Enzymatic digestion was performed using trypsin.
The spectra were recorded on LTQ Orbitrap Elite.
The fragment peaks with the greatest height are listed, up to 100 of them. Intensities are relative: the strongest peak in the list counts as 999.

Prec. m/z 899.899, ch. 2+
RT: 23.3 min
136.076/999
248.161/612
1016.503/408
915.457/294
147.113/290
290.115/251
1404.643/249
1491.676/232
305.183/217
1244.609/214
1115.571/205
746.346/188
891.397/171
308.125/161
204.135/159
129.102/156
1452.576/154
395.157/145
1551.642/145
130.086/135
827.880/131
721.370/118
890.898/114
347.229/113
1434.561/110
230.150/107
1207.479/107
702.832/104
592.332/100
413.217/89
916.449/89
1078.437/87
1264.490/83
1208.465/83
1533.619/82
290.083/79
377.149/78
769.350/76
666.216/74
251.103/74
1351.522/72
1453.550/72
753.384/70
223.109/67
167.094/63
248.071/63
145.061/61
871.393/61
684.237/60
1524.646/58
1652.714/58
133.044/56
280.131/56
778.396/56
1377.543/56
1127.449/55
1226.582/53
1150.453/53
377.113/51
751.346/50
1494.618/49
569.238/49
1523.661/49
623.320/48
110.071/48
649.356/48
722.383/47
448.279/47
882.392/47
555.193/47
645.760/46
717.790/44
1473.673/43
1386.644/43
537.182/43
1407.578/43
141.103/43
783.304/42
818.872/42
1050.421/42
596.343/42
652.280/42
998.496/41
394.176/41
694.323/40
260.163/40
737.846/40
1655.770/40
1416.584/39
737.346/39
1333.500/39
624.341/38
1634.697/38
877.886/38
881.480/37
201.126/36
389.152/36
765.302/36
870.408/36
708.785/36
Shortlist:
- GSYSC[+57.0215]EVTH[+57.0215]EGSTVTK: 0.60
- GSYSC[+57.0215]EVTHE[+57.0215]GSTVTK: 0.05
The peaks do not settle the modification site.
Neutral mass: 1797.783 Da
What each peak is (best match):
H immonium	110.07
y1-H2O+	129.10
y1-NH3+	130.09
C(cam) immonium	133.04
Y immonium	136.08
b2+	145.06
y1+	147.11
VT internal	201.13
SY-CO internal	223.11
y2-H2O+	230.15
SC[+57.0215] internal	248.07
y2+	248.16
SY internal	251.10
a3+	280.13
C[+57.0215]E internal	290.08
b3-H2O+	290.12
b3+	308.13
y3+	347.23
SC[+57.0215]E internal	377.11
b4-H2O+	377.15
C[+57.0215]EV internal	389.15
b4+	395.16
y4+	448.28
b5-H2O+	537.18
b5+	555.19
y6+	592.33
b6-H2O+	666.22
b6+	684.24
y12-NH3++	694.32
y12++	702.83
b13-H2O++	717.79
y7+	721.37
y13-H2O++	737.35
y13-H2O++ isotope	737.85
y13++	746.35
b7-H2O+	765.30
b7+	783.30
y14-H2O++	818.87
y14++	827.88
y15++	871.39
parent-H2O++	890.90
parent-NH3++	891.40
y8+	915.46
y9-H2O+	998.50
y9+	1016.50
b9+	1078.44
y10+	1115.57
b10+	1207.48
y11+	1244.61
b11+	1264.49
b12-H2O+	1333.50
b12+	1351.52
y12-H2O+	1386.64
y12+	1404.64
b13-H2O+	1434.56
b13+	1452.58
y13-H2O+	1473.67
y13+	1491.68
b14-H2O+	1533.62
b14+	1551.64
b15-H2O+	1634.70
b15+	1652.71